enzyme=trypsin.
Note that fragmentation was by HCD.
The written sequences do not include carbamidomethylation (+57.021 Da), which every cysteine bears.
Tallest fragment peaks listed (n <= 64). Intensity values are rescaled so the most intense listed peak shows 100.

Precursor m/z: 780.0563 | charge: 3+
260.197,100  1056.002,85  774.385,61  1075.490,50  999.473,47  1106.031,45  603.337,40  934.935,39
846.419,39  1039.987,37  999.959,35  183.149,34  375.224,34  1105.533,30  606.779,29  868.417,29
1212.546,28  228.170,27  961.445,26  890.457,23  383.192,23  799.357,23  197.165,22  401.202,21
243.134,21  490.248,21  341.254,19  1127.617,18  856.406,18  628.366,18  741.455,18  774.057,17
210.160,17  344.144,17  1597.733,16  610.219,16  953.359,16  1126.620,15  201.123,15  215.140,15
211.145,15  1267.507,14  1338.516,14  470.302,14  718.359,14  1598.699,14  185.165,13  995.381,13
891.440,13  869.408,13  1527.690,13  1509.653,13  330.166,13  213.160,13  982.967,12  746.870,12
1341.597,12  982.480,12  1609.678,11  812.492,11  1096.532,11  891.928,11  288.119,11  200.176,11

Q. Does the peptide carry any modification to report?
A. No, none.

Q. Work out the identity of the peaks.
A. VL-28 internal 185.165; a2 200.176; b2-18 210.160; b2-17 211.145; VL internal 213.160; LE-28 internal 215.140; b2 228.170; LE internal 243.134; y2 260.197; ESA internal 288.119; LES internal 330.166; b3 341.254; DID internal 344.144; y3 375.224; LESA internal 401.202; b4 470.302; y4 490.248; y5 603.337; y11(2+) 606.779; b6 628.366; y6 718.359; b7 741.455; b14(2+) 746.870; precursor-18(3+) 774.057; precursor-17(3+) 774.385; y15(2+) 799.357; b8 812.492; y8 846.419; b17(2+) 868.417; y18(2+) 934.935; y9 961.445; b19(2+) 982.480; y19(2+) 999.473; b20(2+) 1039.987; y20(2+) 1056.002; y10 1075.490; b21(2+) 1096.532; y21(2+) 1105.533; y21(2+) M+1 1106.031; b11 1126.620; b11 M+1 1127.617; y11 1212.546; y12 1341.597; y14-17 1509.653; y15 1597.733

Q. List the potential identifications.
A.
1) KVLESAIANAEHNDGADIDDLK (very high, 99%)